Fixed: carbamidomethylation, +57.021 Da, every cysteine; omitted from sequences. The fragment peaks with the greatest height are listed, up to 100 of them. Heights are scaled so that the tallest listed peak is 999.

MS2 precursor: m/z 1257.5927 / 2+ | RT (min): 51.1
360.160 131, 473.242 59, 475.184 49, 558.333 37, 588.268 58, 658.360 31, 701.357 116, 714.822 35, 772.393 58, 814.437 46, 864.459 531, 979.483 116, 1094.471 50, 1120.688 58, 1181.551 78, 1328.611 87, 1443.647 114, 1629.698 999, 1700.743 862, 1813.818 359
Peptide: IDPFDLLAGEDFSDDPSSASLFR
Probability: 90%
Elemental formula: C112H164N26O40 | Precursor mass error: +4.4 ppm | Intensity explained: 90% | Bonds covered: 10 of 22 | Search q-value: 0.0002 | Precursor neutral mass: 2513.171 Da
Explained peaks:
b4 473.242
int. DPFD 475.184
b5 588.268
b6 701.357
b7 814.437
y8 864.459
y9 979.483
y11 1181.551
y12 1328.611
y13 1443.647
y15 1629.698
y16 1700.743
y17 1813.818

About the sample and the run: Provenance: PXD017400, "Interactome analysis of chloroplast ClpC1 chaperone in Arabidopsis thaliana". The biological source of the sample is Arabidopsis thaliana. The sample: material: rosette leaf, StrepTactin affinity eluate. Proteins were proteolysed with trypsin. Acquired on Q Exactive.